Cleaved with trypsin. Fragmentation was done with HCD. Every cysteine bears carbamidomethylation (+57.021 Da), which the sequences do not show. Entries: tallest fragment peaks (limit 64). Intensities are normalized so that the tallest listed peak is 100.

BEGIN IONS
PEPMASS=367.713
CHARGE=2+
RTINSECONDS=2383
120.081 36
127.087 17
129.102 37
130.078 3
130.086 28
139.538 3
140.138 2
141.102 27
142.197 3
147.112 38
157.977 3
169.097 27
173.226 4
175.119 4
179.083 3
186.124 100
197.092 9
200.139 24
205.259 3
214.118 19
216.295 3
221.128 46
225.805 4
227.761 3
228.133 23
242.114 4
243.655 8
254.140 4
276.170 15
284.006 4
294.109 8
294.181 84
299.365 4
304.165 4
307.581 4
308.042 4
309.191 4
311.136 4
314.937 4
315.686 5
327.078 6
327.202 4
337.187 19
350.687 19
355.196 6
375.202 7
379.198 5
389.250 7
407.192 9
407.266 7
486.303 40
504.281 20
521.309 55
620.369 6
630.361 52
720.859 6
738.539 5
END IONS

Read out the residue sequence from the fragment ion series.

Taking the precursor at m/z 367.713 with its charge of 2+, we get a neutral mass of 733.411 Da.

y ladder as read from the C-terminus, with water plus a proton (19.018) as the base:
y1 147.112: +128.094 = K
y2 294.181: +147.069 = F
y3 407.266: +113.085 = L/I
y4 521.309: +114.043 = N
y5 620.369: +99.060 = V
Remainder from the last y ion to MH+: 114.05 = N

Peptide: NVNIFK | calculated mass: 733.412 Da. Note that the steps do not separate L from I.

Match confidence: 99%
Fragment annotation: a2 (186.124), y2 (294.181), y4 (521.309), y1 (147.112), y1-H2O (129.102), F immonium (120.081), y1-NH3 (130.086), internal-NI-CO (200.139), internal-NI (228.133), y4-NH3 (504.281), b2 (214.118), y2-H2O (276.170), b2-NH3 (197.092), internal-NIF (375.202), y3 (407.266), y5 (620.369), internal-VNI (327.202), b3-NH3 (311.136)